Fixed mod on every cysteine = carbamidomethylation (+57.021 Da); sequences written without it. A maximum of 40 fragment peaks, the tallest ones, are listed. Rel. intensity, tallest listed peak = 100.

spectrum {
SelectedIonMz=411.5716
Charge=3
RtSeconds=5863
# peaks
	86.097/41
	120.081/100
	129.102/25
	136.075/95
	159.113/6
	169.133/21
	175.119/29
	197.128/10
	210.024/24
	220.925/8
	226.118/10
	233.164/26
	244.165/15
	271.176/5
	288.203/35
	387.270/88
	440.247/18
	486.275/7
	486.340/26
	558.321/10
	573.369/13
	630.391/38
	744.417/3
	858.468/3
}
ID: DKPVYGSVVLR
Conf.: confident, 99%
Calculated monoisotopic mass: 1231.6925 Da | Error: +0.4 ppm | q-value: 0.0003 | Protein: Periplasmic chaperone PpiD (PP_2304, Q88KI6) | Order taken from the database: D1-V4
Annotated peaks: 175.119 y1 | 288.203 y2 | 387.270 y3 | 486.340 y4 | 573.369 y5 | 630.391 y6 | 440.247 b4 | 271.176 y2-NH3 | 226.118 b2-H2O | 169.133 int. PV-CO | 197.128 int. PV | 86.097 Imm-L/I | 136.075 Imm-Y

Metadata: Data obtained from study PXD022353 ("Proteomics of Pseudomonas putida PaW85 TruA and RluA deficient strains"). The sample derives from Pseudomonas putida KT2440. The sample: strain: PaW85 (KT2440 isogenic); material: whole cells; genotype: truA deletion; medium: M9 glucose + casamino acids; time: mid-log phase. Enzyme: trypsin. The mass spectrometer used for acquisition was LTQ Orbitrap XL.